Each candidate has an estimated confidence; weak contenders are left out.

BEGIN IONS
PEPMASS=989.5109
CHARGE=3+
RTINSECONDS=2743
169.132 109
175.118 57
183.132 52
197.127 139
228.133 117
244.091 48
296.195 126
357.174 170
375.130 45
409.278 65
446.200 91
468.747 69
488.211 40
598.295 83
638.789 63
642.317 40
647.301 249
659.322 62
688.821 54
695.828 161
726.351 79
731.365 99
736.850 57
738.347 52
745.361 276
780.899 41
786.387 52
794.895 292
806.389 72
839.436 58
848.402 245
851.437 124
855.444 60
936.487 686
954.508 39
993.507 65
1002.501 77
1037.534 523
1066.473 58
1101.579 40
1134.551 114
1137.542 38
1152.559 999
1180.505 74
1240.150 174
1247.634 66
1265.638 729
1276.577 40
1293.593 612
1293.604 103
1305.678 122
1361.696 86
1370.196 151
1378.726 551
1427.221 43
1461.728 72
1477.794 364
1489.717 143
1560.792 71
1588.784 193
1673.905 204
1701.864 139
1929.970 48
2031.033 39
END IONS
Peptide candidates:
* INEMFGRPGYQPVVLIDTPLQFFER (confidence 0.99)
Precursor mass error: -1.7 ppm
Intensity explained: 85%
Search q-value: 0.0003
From protein: Alpha,alpha-trehalose-phosphate synthase [UDP-forming] 5 (TPS5, O23617)
Organism: Arabidopsis thaliana
Precursor neutral mass: 2965.511 Da
Order not fixed by the main ion series: F5-R7, P8-Q11, F22-E24
Assigned peaks: 1152.559 is y9, 1265.638 is y10, 936.487 is y7, 1378.726 is y11, 1037.534 is y8, 1477.794 is y12, 794.895 is b14²⁺, 745.361 is b13²⁺, 647.301 is b11²⁺, 848.402 is b7, 1673.905 is y14, 1588.784 is b14, 1240.150 is y21²⁺, 357.174 is b3, 695.828 is b12²⁺, 1370.196 is y23²⁺, 1489.717 is b13, 197.127 is int. PV, 1701.864 is b15, 296.195 is int. PVV, 851.437 is b15²⁺, 1305.678 is y22²⁺, 228.133 is b2, 1134.551 is y9-H2O, 169.132 is int. PV-CO, 1293.604 is b11, 446.200 is int. PGYQ, 1361.696 is y11-NH3, 598.295 is y4, 726.351 is y5, 1461.728 is a13, 1560.792 is a14, 468.747 is y7²⁺, 1247.634 is y10-H2O, 409.278 is int. PVVL, 638.789 is b11-NH3²⁺, 839.436 is y6, 175.118 is y1, 736.850 is b13-NH3²⁺, 786.387 is b14-NH3²⁺, 1929.970 is b17, 244.091 is int. NE, 375.130 is int. NEM, 1427.221 is y24²⁺, 642.317 is int. PGYQPV, 488.211 is b4, 1276.577 is b11-NH3, 2031.033 is b18

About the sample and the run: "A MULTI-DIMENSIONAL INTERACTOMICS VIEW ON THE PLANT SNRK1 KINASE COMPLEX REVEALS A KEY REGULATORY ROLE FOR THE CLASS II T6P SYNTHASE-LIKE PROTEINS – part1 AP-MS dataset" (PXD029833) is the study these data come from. The sample was taken from Arabidopsis thaliana. For digestion, trypsin was used.